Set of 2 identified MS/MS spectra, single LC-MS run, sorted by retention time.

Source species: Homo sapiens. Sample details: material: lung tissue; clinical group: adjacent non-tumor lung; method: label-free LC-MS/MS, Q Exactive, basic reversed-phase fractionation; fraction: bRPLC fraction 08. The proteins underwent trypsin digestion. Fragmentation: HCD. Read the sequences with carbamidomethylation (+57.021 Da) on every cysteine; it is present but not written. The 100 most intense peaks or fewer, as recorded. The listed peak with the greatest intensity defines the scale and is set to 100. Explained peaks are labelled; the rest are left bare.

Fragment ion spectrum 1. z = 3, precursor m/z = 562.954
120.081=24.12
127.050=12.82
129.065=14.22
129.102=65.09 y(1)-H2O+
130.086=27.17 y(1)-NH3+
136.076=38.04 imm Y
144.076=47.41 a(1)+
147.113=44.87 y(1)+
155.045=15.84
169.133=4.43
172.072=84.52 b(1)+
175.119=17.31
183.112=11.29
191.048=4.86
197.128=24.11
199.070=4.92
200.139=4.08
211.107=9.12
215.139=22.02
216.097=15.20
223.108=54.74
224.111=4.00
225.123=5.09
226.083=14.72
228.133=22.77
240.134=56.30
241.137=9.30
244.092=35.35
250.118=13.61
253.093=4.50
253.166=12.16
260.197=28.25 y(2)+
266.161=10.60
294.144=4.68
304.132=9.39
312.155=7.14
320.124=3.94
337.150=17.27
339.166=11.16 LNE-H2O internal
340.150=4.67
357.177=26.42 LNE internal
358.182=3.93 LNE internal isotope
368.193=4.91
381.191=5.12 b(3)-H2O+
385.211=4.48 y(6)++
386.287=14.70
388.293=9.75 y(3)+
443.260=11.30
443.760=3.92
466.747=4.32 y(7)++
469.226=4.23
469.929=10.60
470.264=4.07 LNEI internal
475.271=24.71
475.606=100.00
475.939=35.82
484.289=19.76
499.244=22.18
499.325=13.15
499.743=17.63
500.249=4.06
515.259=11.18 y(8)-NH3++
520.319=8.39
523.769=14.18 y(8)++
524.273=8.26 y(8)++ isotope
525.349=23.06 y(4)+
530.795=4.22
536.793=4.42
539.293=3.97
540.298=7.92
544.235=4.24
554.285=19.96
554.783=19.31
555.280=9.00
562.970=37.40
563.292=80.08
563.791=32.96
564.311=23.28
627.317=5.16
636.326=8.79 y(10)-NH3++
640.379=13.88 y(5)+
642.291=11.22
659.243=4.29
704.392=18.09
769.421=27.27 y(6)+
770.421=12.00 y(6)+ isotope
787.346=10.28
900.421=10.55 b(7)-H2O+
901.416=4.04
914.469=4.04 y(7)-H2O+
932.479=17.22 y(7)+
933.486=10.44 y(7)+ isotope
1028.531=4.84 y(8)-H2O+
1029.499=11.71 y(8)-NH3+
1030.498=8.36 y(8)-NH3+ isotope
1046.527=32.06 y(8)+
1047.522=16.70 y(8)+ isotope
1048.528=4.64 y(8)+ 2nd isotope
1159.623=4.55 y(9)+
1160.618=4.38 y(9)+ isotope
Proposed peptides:
1) [Carbamyl]-QLNEINYEDHKLK 99%
Chemical formula: C73H115N21O25 | Calculated mass: 1685.8373 Da | Intensity explained: 38% | Backbone bonds with an ion: 10 of 12 | Source protein: Complement factor B (CFB, P00751) | Organism: Homo sapiens

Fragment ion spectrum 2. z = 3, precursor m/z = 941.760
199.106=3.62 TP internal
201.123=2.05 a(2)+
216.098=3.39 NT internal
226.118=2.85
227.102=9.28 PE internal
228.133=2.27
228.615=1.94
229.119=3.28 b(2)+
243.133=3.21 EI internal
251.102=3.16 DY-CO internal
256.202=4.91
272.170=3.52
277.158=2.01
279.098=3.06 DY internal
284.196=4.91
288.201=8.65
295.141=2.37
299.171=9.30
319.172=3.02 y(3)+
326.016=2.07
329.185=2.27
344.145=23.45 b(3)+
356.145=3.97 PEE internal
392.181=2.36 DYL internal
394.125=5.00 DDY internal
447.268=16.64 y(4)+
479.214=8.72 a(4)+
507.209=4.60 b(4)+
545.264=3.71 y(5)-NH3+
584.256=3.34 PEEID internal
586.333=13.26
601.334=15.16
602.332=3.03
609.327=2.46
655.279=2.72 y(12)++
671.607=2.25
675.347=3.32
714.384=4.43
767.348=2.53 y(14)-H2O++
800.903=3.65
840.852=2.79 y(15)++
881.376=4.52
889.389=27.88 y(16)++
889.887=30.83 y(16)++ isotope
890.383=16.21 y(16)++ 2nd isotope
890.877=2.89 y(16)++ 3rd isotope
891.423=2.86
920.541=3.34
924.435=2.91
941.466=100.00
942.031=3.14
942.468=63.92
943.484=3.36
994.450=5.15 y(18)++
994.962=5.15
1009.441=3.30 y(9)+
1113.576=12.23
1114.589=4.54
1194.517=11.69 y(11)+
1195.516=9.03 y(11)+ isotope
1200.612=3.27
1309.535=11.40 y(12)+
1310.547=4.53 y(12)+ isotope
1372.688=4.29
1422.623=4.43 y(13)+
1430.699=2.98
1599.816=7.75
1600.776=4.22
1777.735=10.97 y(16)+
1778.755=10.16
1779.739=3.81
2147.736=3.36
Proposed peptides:
1) LDDYLN[Deamidated]TPLPEEIDANTCGEDKGSR 98%
Chemical formula: C117H183N31O48S | Calculated mass: 2822.2552 Da | Intensity explained: 43% | Backbone bonds with an ion: 12 of 24 | Source protein: Chloride intracellular channel protein 5 (CLIC5, Q9NZA1) | Organism: Homo sapiens